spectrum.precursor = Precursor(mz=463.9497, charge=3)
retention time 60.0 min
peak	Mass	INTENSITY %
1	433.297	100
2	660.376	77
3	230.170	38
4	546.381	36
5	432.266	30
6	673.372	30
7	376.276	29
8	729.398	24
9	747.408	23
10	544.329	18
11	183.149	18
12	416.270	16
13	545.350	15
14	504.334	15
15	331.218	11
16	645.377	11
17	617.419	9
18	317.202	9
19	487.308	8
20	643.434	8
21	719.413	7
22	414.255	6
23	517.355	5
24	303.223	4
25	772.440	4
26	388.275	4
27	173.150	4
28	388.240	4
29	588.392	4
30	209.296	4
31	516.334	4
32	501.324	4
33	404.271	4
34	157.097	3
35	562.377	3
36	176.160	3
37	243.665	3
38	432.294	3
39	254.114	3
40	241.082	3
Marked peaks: 230.170 (tag ion); 303.223 (a1); 331.218 (b1); 376.276 (y1); 404.271 (a2); 414.255 (b2-18); 416.270 (y2-17); 432.266 (b2); 433.297 (y2); 517.355 (a3); 545.350 (b3); 546.381 (y3); 643.434 (y4); 660.376 (b4); 719.413 (a5); 729.398 (b5-18); 747.408 (b5)
Possible sequences:
- (tmt)-TTLDSPLGK(tmt): 0.99
Chemical formula: C56[13C]8H110N12[15N]2O19 | Monoisotopic mass: 1388.8281 Da | Mass error: -0.6 ppm | Intensity explained: 72% | Order not fixed by the main ion series: none

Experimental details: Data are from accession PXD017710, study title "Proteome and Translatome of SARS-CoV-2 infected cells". The sample was sourced from Homo sapiens. The sample: run type: fraction series; material: cells; fraction: 5. Protease for the digest: trypsin. MS2 spectra: HCD, acquired on Q Exactive HF.